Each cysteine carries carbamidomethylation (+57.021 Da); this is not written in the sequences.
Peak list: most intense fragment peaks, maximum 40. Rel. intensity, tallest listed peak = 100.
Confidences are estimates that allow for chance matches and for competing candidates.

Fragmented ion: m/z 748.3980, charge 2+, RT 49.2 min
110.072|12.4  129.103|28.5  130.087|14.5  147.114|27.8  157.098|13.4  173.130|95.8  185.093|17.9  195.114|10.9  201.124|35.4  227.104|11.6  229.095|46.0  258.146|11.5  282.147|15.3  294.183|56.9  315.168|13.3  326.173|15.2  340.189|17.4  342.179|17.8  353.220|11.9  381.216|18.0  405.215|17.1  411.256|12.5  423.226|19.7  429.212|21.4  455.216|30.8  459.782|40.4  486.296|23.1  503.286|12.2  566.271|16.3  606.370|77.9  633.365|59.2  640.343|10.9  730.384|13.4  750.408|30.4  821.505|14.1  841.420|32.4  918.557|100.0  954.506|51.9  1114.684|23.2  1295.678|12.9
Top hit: TVNNILSNHNIEK
Chance of being right: 0.99
Mods: none
Elemental formula: C63H106N20O22
Precursor error: +1.6 ppm
Explained intensity: 36%
Bonds covered: 8 of 12
Protein: 2-oxoglutarate reductase (SER33, Q5A3K7)
Residues: 407-419
Protein's organism: Candida albicans
Neutral mass: 1494.781 Da
Labelled peaks:
110.072|12.4(Imm-H)  129.103|28.5(y1-H2O)  130.087|14.5(y1-NH3)  147.114|27.8(y1)  157.098|13.4(?)  173.130|95.8(a2)  185.093|17.9(?)  195.114|10.9(?)  201.124|35.4(b2)  227.104|11.6(?)  229.095|46.0(?)  258.146|11.5(y2-H2O)  282.147|15.3(?)  294.183|56.9(?)  315.168|13.3(b3)  326.173|15.2(?)  340.189|17.4(?)  342.179|17.8(internal-NNI)  353.220|11.9(?)  381.216|18.0(?)  405.215|17.1(?)  411.256|12.5(?)  423.226|19.7(?)  429.212|21.4(b4)  455.216|30.8(?)  459.782|40.4(?)  486.296|23.1(?)  503.286|12.2(y4)  566.271|16.3(?)  606.370|77.9(?)  633.365|59.2(?)  640.343|10.9(y5)  730.384|13.4(?)  750.408|30.4(?)  821.505|14.1(?)  841.420|32.4(y7)  918.557|100.0(?)  954.506|51.9(y8)  1114.684|23.2(?)  1295.678|12.9(y11)

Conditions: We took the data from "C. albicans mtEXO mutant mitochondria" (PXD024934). Sample origin: Candida albicans. Conditions of this sample: material: isolated mitochondria; extract: FASP trypsin digest. Proteins were cut into peptides with trypsin. Fragmentation by HCD; spectra measured on LTQ Orbitrap Elite.